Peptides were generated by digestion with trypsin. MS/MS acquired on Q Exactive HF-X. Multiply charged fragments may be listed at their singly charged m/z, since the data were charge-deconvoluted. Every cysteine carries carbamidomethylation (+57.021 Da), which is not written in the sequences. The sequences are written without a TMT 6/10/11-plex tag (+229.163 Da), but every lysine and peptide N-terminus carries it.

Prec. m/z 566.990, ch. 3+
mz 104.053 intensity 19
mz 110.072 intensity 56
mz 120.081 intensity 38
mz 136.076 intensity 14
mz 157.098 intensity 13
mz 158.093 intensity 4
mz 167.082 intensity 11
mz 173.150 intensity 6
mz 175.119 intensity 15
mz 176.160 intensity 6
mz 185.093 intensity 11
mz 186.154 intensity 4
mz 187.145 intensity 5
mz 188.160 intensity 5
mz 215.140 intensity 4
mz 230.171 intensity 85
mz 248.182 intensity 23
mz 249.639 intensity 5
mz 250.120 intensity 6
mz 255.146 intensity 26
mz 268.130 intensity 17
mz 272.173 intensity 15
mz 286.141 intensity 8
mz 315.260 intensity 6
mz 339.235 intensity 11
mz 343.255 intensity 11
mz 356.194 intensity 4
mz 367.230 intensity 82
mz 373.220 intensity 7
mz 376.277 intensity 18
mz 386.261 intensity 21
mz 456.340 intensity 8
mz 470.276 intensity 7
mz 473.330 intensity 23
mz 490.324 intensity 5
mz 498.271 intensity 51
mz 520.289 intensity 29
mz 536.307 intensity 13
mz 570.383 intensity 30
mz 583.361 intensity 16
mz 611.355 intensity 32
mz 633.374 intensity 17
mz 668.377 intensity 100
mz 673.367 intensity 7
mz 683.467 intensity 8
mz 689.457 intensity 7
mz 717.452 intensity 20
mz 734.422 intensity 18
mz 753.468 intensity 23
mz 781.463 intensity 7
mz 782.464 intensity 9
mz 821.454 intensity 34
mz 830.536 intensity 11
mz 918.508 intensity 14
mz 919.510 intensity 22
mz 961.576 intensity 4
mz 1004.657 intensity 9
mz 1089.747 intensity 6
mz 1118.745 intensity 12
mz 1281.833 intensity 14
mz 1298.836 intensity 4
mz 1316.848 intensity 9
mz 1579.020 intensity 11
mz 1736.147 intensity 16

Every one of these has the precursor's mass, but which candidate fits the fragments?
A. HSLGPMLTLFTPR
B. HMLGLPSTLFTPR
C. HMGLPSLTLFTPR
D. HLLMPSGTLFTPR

Which one? B, HMLGLPSTLFTPR. b and y ions matched to peaks: 7 for A, 14 for B, 10 for C and 7 for D.

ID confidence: very strong, 99%
Marked peaks:
668.377	b4
230.171	tag ion
367.230	b1
110.072	Imm-H
498.271	b2
120.081	Imm-F
821.454	y7
611.355	b3
520.289	y4
255.146	y2-NH3
753.468	a5
104.053	Imm-M
734.422	y6
268.130	int. PST-H2O
633.374	y5
583.361	a3
272.173	y2
175.119	y1
918.508	y8
157.098	int. PS-CO
167.082	int. PS-H2O
185.093	int. PS
339.235	a1
286.141	int. PST
470.276	a2
373.220	y3
781.463	b5
187.145	int. TL-CO
249.639	b2 2+
215.140	int. TL
356.194	y3-NH3
158.093	y1-NH3